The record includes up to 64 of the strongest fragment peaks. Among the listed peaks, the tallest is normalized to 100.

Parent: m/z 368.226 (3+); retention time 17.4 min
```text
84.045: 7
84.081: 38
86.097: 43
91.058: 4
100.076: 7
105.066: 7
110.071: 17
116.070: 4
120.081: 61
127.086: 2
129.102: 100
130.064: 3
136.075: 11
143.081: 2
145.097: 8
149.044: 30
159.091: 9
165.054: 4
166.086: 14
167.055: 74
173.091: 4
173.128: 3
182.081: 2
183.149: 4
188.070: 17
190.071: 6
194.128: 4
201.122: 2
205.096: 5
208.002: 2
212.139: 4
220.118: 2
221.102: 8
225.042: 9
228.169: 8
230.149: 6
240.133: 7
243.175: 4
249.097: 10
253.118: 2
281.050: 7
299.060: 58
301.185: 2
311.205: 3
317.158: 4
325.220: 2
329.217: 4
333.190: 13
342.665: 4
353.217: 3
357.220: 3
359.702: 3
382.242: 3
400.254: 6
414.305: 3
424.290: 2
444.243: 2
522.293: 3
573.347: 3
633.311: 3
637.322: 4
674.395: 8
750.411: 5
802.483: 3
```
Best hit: ATKVLGTVKW (confidence 0.90)
Modifications: none; Elemental formula: C52H87N13O13; Calculated monoisotopic mass: 1101.6546 Da; Matched intensity: 19%; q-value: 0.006; Measured neutral mass: 1101.656 Da; Residues whose order the peaks leave open: A1-T2, L5-V8
Annotated peaks:
```text
84.045: 7 "?"
84.081: 38 "K-NH3 immonium"
86.097: 43 "L/I immonium"
91.058: 4 "?"
100.076: 7 "?"
105.066: 7 "?"
110.071: 17 "?"
116.070: 4 "?"
120.081: 61 "?"
127.086: 2 "?"
129.102: 100 "?"
130.064: 3 "?"
136.075: 11 "?"
143.081: 2 "?"
145.097: 8 "a2"
149.044: 30 "?"
159.091: 9 "W immonium"
165.054: 4 "?"
166.086: 14 "?"
167.055: 74 "?"
173.091: 4 "b2"
173.128: 3 "?"
182.081: 2 "?"
183.149: 4 "?"
188.070: 17 "?"
190.071: 6 "?"
194.128: 4 "?"
201.122: 2 "?"
205.096: 5 "y1"
208.002: 2 "?"
212.139: 4 "?"
220.118: 2 "?"
221.102: 8 "?"
225.042: 9 "?"
228.169: 8 "?"
230.149: 6 "?"
240.133: 7 "?"
243.175: 4 "?"
249.097: 10 "?"
253.118: 2 "?"
281.050: 7 "?"
299.060: 58 "?"
301.185: 2 "b3"
311.205: 3 "?"
317.158: 4 "?"
325.220: 2 "?"
329.217: 4 "?"
333.190: 13 "y2"
342.665: 4 "?"
353.217: 3 "?"
357.220: 3 "?"
359.702: 3 "?"
382.242: 3 "b4-H2O"
400.254: 6 "b4"
414.305: 3 "?"
424.290: 2 "?"
444.243: 2 "?"
522.293: 3 "?"
573.347: 3 "?"
633.311: 3 "?"
637.322: 4 "?"
674.395: 8 "?"
750.411: 5 "?"
802.483: 3 "y7"
```

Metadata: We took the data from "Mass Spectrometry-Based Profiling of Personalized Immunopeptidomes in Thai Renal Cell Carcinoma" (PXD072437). Source species: Homo sapiens. Sample conditions: material: kidney tumour tissue; clinical group: renal cell carcinoma; extract: HLA class I immunopeptides (W6/32 immunoprecipitation); fraction: 3. No protease step here; the peptides were measured undigested. MS/MS acquired on Q Exactive HF.